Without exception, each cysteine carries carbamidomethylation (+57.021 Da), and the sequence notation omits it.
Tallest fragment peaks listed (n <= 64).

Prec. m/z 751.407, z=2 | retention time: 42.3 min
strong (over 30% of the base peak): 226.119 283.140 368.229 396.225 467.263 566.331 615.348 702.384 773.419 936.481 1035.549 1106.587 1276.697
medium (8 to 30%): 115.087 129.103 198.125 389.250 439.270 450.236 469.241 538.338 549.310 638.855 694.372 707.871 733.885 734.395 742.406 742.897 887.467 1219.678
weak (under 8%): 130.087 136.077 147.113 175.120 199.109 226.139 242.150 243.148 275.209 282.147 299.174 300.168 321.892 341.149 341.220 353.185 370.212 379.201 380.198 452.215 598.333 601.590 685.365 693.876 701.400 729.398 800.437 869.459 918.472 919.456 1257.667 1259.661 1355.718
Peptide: PQGLAVYASPENKK - confident, 99%
Chemical formula: C67H108N18O21; Calculated mass: 1500.7936 Da; Share of listed intensity explained: 89%; Cleavages seen: 11 of 13; From protein: Large ribosomal subunit protein bL9m (MRPL9, Q9BYD2); Residues: 125-138; Protein's organism: Homo sapiens; Measured neutral mass: 1500.799 Da; Stretches of unproven order: P1-Q2, P10-E11
Assignments: y8 (936.481), b2 (226.119), y12 (1276.697), y10 (1106.587), y9 (1035.549), b3 (283.140), y5 (615.348), b4 (396.225), a4 (368.229), b5 (467.263), b6 (566.331), y6 (702.384), y7 (773.419), prec-NH3++ (742.897), a5 (439.270), b5-NH3 (450.236), y3 (389.250), internal-PENK (469.241), a2 (198.125), a6 (538.338), y11 (1219.678), y1-H2O (129.103), y12++ (638.855), b6-NH3 (549.310), y13-NH3++ (694.372), prec-H2O++ (742.406), b9 (887.467), b7 (729.398), internal-NK (243.148), y12-NH3 (1259.661), y2 (275.209), b8 (800.437), internal-PEN (341.149), y13-H2O++ (693.876), y8-NH3 (919.456), y1 (147.113), internal-GLAV (341.220), y8-H2O (918.472), y1-NH3 (130.087), internal-QGL (299.174), b9-H2O (869.459), a7 (701.400), internal-QGLA (370.212), internal-GLA (242.150), b4-NH3 (379.201), immonium Y (136.077)

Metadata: This sample is of Homo sapiens origin. The peptide ions were fragmented by HCD.